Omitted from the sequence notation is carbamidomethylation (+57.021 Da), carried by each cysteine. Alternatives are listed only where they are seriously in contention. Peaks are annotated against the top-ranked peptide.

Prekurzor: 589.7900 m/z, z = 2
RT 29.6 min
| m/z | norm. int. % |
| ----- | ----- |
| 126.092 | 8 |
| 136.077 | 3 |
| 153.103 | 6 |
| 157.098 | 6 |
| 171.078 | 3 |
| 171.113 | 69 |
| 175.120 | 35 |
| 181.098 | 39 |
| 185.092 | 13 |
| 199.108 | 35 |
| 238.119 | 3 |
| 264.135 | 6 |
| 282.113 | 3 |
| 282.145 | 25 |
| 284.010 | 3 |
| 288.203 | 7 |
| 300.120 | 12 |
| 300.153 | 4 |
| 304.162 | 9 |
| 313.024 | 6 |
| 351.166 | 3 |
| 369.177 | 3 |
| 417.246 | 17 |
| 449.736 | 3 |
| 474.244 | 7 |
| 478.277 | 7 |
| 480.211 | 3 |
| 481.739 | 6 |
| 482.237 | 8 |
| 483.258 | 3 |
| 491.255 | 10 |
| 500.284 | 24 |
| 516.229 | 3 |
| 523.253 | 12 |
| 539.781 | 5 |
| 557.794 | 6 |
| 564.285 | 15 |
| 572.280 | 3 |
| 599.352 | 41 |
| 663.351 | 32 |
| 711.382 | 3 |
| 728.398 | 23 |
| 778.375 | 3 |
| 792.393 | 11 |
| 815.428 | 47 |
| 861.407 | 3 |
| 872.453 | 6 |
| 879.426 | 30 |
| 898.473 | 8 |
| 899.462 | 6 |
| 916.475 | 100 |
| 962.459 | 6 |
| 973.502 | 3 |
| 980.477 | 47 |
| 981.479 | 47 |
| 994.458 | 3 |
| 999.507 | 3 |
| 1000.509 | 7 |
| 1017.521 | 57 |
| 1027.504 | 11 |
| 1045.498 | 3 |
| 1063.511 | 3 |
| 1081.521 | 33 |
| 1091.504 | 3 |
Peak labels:
* 175.12 = y1 +R
* 304.16 = y2 +E
* 417.25 = y3 +L
* 564.29 = y4 +M(ox)
* 663.35 = y5 +V
* 792.39 = y6 +E
* 879.43 = y7 +S
* 980.48 = y8 +T
* 1081.52 = y9 +T
* 199.11 = b2 +PT
* 300.15 = b3 +T
* 516.23 = b5 +SE
* 500.28 = y4-CH4SO
* 599.35 = y5-CH4SO
* 728.40 = y6-CH4SO
* 815.43 = y7-CH4SO
* 861.41 = y7-H2O
* 916.48 = y8-CH4SO
* 962.46 = y8-H2O
* 481.74 = y8-H2O^2+
* 1017.52 = y9-CH4SO
* 1063.51 = y9-H2O
* 181.10 = b2-H2O
* 282.15 = b3-H2O
* 369.18 = b4-H2O
* 171.11 = a2
* 557.79 = parent-CH4SO^2+
* 981.48 = y8 isotope
Call: PTTSEVM(ox)LER
ID confidence: high
Lower-ranked matches: none
Calculated mass: 1177.5649 Da; Matched intensity: 79%; Backbone bonds with an ion: 9 of 9; From protein: NUAK family SNF1-like kinase 1 (NUAK1, O60285); Neutral mass: 1177.565 Da

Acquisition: Species of origin: Homo sapiens. The digesting enzyme was trypsin. These are HCD spectra.